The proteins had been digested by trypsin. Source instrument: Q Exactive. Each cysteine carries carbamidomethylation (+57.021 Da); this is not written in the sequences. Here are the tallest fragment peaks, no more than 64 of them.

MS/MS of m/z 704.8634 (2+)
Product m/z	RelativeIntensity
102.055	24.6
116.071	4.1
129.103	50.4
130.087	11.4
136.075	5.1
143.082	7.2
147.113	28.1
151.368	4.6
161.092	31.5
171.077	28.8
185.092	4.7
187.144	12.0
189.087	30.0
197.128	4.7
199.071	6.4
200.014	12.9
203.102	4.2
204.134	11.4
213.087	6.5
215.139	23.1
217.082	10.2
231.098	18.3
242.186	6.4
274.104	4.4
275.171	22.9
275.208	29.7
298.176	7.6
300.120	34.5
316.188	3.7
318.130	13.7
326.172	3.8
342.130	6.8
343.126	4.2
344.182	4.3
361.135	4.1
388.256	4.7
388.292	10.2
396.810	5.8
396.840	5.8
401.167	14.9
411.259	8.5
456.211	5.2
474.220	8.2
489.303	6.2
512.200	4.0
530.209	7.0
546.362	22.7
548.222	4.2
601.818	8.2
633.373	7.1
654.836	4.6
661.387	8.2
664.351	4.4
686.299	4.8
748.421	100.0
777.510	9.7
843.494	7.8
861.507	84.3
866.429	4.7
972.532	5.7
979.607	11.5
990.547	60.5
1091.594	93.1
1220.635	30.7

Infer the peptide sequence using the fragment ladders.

The precursor m/z of 704.8634 at charge 2+ translates to a neutral mass of 1407.712 Da.

y ions: C-terminus first, starting mass water plus a proton (19.018):
y1 147.113: +128.095 = K
y2 275.208: +128.095 = K
y3 388.292: +113.084 = L/I
y5 546.362: +158.070 = maybe A + S, or G + T; order not shown
y6 661.387: +115.025 = D
y7 748.421: +87.034 = S
y8 861.507: +113.086 = L/I
y9 990.547: +129.040 = E
y10 1091.594: +101.047 = T
y11 1220.635: +129.041 = E
The last y ion falls 188.08 short of MH+, which corresponds to maybe S + T; order not shown

b ladder, starting at 1.007 for a proton, read from the N-terminus:
b2 189.087: +188.080 = maybe G + M, or S + T; order not shown
b3 318.130: +129.043 = E
b5 548.222: +230.092 = maybe E + T, or M + V; order not shown

So far the sequence reads <188.080>ETELSD<158.070>LKK, with masses in place of the unread parts. I and L are not distinguished.

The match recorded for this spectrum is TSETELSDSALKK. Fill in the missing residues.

188.080 = TS (calculated 188.080)
158.070 = SA (calculated 158.069)
Calculated mass 1407.709 Da; observed 1407.712 Da.

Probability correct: 0.99
Fragment matches: 102.055 -> immonium E, 129.103 -> y1-H2O+, 130.087 -> y1-NH3+, 147.113 -> y1+, 161.092 -> a2+, 171.077 -> b2-H2O+, 189.087 -> b2+, 199.071 -> internal SE-H2O, 203.102 -> internal ET-CO, 213.087 -> internal ET-H2O, 217.082 -> internal SE, 231.098 -> internal ET, 242.186 -> internal LK, 274.104 -> internal DSA, 275.208 -> y2+, 300.120 -> b3-H2O+, 318.130 -> b3+, 326.172 -> internal TEL-H2O, 344.182 -> internal TEL, 361.135 -> internal SDSA, 388.292 -> y3+, 401.167 -> b4-H2O+, 530.209 -> b5-H2O+, 546.362 -> y5+, 548.222 -> b5+, 601.818 -> y11-H2O++, 661.387 -> y6+, 748.421 -> y7+, 843.494 -> y8-H2O+, 861.507 -> y8+, 972.532 -> y9-H2O+, 990.547 -> y9+, 1091.594 -> y10+, 1220.635 -> y11+